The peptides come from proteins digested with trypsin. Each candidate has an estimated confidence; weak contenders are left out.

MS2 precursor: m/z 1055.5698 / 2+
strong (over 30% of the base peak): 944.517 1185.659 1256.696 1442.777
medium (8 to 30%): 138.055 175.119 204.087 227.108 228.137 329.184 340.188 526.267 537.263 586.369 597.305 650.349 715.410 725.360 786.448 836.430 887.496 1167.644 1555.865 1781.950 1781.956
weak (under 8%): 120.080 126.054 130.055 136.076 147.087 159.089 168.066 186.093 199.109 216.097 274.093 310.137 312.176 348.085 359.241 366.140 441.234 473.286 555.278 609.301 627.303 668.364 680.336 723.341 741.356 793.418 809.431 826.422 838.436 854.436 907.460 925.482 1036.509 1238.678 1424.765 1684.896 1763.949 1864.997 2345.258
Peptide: INTPELWAQLGTAELNALR, 0.99
Mods: none
Chemical formula: C94H152N26O29
Precursor error: +1.5 ppm
Explained intensity: 77%
Cleavages seen: 15 of 18
Observed mass: 2109.125 Da
Marked peaks:
- 1256.696: y12
- 944.517: y9
- 1442.777: y13
- 1185.659: y11
- 340.188: PEL internal
- 1555.865: y14
- 1781.956: y16
- 887.496: y8
- 228.137: b2
- 650.349: b6-H2O
- 1167.644: y11-H2O
- 786.448: y7
- 725.360: PELWAQ internal
- 836.430: b7-H2O
- 715.410: y6
- 586.369: y5
- 526.267: PELW internal
- 175.119: y1
- 597.305: PELWA internal
- 329.184: b3
- 537.263: b5-H2O
- 925.482: b8
- 1763.949: y16-H2O
- 199.109: TP internal
- 1238.678: y12-H2O
- 854.436: b7
- 668.364: b6
- 907.460: b8-H2O
- 473.286: y4
- 1864.997: y17-H2O
- 1424.765: y13-H2O
- 555.278: b5
- 216.097: NT internal
- 1684.896: y15
- 441.234: TPEL internal
- 1036.509: b9-NH3
- 359.241: y3